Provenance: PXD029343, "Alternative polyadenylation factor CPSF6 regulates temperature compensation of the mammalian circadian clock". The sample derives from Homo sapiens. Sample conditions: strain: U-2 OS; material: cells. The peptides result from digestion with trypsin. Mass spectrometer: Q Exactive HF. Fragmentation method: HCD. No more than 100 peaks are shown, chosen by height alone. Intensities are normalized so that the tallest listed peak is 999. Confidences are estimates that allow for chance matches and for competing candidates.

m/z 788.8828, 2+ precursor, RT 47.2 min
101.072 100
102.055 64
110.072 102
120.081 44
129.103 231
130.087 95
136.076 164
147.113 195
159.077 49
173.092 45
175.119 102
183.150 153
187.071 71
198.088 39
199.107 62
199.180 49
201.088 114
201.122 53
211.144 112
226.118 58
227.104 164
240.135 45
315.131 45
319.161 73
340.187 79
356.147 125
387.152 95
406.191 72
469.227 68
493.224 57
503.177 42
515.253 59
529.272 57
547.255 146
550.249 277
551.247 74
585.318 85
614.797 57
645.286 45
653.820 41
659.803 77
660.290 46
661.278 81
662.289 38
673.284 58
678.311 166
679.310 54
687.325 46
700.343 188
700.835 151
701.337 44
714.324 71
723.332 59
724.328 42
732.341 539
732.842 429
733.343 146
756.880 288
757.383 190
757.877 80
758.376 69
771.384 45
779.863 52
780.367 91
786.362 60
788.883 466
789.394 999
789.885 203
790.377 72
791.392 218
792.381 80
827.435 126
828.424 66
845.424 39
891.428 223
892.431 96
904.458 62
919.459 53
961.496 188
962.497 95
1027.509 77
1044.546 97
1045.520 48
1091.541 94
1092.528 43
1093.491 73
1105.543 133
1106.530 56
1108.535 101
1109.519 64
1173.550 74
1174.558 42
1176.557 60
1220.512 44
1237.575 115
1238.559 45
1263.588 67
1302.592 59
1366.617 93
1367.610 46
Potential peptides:
- LPEEM(+15.99)GLLQGSSGDK 0.99
Modifications: oxidation on M5; Calculated monoisotopic mass: 1575.7450 Da; Mass error: +3.8 ppm; Bond coverage: 13 of 14; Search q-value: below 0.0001; Source protein: Cell surface glycoprotein MUC18 (MCAM, P43121); Order taken from the database: G13-D14
Fragment ions: 101.072: Imm-Q, 102.055: Imm-E, 129.103: y1-H2O, 130.087: y1-NH3, 147.113: y1, 183.150: a2, 211.144: b2, 319.161: y3, 340.187: b3, 356.147: int(PEE), 406.191: y4, 469.227: b4, 493.224: y5, 503.177: int(PEEM(+15.99)), 550.249: y6, 551.247: y6 M+1, 660.290: y7-H2O, 661.278: y7-NH3, 673.284: b6, 678.311: y7, 679.310: y7 M+1, 700.343: y14-CH4SO²⁺, 723.332: y14-H2O²⁺, 732.341: y14²⁺, 732.842: y14²⁺ M+1, 733.343: y14²⁺ M+2, 756.880: p-CH4SO²⁺, 757.383: p-CH4SO²⁺ M+1, 758.376: a7, 779.863: p-H2O²⁺, 780.367: p-NH3²⁺, 786.362: b7, 788.883: p²⁺, 791.392: y8, 904.458: y9, 961.496: y10, 962.497: y10 M+1, 1027.509: b9, 1108.535: y11, 1237.575: y12, 1366.617: y13, 1367.610: y13 M+1